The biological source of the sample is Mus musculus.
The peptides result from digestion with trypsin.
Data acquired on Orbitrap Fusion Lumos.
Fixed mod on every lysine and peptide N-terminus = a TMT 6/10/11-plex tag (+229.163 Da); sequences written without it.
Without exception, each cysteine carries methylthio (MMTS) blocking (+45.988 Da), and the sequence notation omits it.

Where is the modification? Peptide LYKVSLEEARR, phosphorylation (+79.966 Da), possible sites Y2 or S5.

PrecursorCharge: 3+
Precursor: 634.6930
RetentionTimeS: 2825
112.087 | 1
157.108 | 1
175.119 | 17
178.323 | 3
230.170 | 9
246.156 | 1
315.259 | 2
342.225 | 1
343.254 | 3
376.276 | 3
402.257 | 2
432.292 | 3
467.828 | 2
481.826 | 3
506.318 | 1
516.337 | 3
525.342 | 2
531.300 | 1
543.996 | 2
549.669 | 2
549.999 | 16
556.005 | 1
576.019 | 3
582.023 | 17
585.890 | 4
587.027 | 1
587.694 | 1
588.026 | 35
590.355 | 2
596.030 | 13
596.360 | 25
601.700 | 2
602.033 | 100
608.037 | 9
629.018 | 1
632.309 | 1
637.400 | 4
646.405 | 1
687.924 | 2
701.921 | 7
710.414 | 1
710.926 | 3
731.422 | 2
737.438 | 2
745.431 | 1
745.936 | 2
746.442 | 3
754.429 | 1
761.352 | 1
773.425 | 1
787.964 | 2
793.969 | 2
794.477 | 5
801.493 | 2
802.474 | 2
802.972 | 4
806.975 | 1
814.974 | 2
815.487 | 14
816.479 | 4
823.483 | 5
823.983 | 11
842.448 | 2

A modification at S5 accounts for b3++ at 432.292, b4++ at 481.826 and b2 at 506.318, whereas one at Y2 does not. The site of modification is S5; the peptide is LYKVS(ph)LEEARR.

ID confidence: 0.99
Annotation: {"imm R-NH3": 112.087, "y1-H2O": 157.108, "y1": 175.119, "intact tag": 230.170, "a1": 315.259, "b1": 343.254, "y3": 402.257, "b3++": 432.292, "b4++": 481.826, "b2": 506.318, "b5-H3PO4++": 516.337, "y4": 531.300, "p-H3PO4+++": 602.033, "p-NH3+++": 629.018, "b7-H3PO4++": 637.400, "b8-H3PO4++": 701.921, "y10-H3PO4++": 731.422, "b9-H3PO4++": 737.438, "y6": 773.425, "b10-H3PO4++": 815.487, "y7-H3PO4": 842.448}